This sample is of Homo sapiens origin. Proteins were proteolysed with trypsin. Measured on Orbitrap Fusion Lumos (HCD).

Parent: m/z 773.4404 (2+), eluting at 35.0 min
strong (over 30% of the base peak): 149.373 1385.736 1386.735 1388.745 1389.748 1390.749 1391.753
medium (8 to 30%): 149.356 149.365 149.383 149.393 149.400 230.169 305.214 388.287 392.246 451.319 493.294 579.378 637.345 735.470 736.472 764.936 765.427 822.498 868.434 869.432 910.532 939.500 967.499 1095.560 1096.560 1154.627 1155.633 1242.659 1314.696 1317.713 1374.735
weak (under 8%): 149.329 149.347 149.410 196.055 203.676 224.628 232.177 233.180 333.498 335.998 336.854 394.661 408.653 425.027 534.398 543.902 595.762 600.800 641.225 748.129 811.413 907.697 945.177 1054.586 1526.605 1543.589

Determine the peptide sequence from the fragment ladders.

The precursor at m/z 773.4404 with charge 2+ has a neutral mass of 1544.866 Da.

Stepping through the y ions from the C-terminus, beginning from water plus a proton (19.018):
y1 451.319: +432.301 = K(+304.21)
y2 579.378: +128.059 = Q
y? 735.470: +156.092 = a gap (could be R, or G + V, in either order)
y? 822.498: +87.028 = S
y? 1154.627: +332.129 = an unassigned stretch
Subtracting the last y ion from MH+: 391.25 = S with the terminal +304.21

b-ion series, N-terminus onward, starting at 1.007 (a proton):
b1 392.246: +391.239 = S with the terminal +304.21
b2 493.294: +101.048 = T
b4 637.345: +144.051 = a gap (could be G + S, in either order)
b6 811.413: +174.068 = a mass that would fit S + S
b7 868.434: +57.021 = G
b8 967.499: +99.065 = V
b9 1095.560: +128.061 = Q
MH+ - H2O - last b ion: 432.30 = K(+304.21)

Across the two ladders, b 637.345 to the complement of y 822.498: 87.04 = S

What the steps support is [TMTpro]-ST<144.051>SSGVQK[TMTpro]; they leave the rest open.

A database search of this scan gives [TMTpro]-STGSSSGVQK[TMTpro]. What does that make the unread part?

GS accounts for the 144.051 gap (calc. 144.053).
Whole peptide: calculated 1544.866 Da, measured 1544.866.

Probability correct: 0.99
Peaks accounted for: 451.319 [y1 +K[TMTpro]], 579.378 [y2 +Q], 735.470 [y4 +GV], 822.498 [y5 +S], 1154.627 [y9], 392.246 [b1 +[TMTpro]-S], 493.294 [b2 +T], 637.345 [b4 +GS], 811.413 [b6 +SS], 868.434 [b7 +G], 967.499 [b8 +V], 1095.560 [b9 +Q], 939.500 [a8], 305.214 [whole tag], 1155.633 [y9 isotope]